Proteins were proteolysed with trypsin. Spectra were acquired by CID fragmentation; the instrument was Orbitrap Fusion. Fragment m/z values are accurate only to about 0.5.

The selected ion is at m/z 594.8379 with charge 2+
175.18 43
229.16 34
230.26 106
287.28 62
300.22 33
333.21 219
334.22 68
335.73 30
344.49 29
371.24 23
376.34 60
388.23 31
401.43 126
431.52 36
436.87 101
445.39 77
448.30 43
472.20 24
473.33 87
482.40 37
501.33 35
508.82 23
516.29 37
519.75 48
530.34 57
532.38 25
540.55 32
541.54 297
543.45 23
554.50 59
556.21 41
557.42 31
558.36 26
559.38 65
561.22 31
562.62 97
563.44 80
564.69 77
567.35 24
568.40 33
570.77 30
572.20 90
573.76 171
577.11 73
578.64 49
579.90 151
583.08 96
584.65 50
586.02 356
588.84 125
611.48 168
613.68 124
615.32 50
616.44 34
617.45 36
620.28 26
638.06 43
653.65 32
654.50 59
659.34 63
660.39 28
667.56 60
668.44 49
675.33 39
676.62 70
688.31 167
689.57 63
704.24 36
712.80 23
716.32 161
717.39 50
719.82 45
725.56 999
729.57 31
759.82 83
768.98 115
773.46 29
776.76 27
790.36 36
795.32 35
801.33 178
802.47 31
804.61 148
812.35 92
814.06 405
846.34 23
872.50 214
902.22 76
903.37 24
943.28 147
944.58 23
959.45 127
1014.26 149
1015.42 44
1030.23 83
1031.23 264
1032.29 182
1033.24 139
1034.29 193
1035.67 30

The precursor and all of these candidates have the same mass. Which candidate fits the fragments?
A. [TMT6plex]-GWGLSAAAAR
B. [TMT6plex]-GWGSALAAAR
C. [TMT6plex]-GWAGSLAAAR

Best fit: B

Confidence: 99%
Assignments:
175.18  y(1)
388.23  y(4)
501.33  y(5)
572.20  y(6)
659.34  y(7)
716.32  y(8)
473.33  b(2)
530.34  b(3)
688.31  b(5)
801.33  b(6)
872.50  b(7)
943.28  b(8)
586.02  prec-H2O++
660.39  y(7) isotope
717.39  y(8) isotope
802.47  b(6) isotope